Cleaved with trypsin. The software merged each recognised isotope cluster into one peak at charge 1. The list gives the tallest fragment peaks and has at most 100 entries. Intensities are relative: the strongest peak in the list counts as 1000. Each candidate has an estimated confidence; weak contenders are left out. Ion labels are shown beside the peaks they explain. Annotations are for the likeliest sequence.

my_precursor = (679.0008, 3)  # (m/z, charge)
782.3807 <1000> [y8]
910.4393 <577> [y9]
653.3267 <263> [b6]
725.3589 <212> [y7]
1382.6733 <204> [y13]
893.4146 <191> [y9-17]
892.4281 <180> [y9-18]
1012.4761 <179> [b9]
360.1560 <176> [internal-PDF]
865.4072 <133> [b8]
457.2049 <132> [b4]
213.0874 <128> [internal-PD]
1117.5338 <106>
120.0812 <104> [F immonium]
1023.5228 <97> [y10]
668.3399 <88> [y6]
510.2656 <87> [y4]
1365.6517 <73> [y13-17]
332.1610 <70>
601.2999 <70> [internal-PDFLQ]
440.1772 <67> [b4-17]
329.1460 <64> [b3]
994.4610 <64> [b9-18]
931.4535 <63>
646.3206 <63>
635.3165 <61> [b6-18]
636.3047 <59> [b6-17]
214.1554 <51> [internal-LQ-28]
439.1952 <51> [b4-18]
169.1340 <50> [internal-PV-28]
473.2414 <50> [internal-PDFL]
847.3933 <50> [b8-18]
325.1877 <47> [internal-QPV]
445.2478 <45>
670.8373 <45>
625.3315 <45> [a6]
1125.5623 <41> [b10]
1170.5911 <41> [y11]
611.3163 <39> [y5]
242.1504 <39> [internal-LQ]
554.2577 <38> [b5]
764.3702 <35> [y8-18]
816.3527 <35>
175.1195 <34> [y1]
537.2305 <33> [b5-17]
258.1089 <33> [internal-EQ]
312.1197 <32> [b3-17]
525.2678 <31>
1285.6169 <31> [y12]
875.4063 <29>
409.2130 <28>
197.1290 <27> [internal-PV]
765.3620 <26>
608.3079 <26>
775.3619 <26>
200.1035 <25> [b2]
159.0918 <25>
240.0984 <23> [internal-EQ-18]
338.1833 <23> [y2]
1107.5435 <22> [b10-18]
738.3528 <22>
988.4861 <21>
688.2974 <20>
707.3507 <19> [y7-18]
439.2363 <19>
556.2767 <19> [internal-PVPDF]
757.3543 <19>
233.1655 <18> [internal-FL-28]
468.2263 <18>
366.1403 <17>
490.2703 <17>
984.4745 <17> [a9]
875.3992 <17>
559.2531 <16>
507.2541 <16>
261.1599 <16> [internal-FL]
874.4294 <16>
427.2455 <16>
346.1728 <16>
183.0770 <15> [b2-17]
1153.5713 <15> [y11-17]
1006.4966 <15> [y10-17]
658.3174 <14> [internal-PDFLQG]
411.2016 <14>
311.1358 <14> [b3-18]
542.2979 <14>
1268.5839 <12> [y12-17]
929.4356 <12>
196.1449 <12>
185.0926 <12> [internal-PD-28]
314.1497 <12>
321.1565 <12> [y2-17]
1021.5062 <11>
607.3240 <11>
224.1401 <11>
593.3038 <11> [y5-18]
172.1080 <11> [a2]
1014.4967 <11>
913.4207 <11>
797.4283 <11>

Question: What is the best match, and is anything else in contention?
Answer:
  QAEQPVPDFLQGGGTATYR, probability 99%

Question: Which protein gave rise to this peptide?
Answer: RNA helicase (LOC113495046, A0A7E5VM76, Trichoplusia ni), residues 556 to 574.

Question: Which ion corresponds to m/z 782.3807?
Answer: m/z 782.3807: y8, the last 8 residues (GGGTATYR), charge 1+.

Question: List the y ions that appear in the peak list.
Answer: y1, y2, y4, y5, y6, y7, y8, y9, y10, y11, y12 and y13.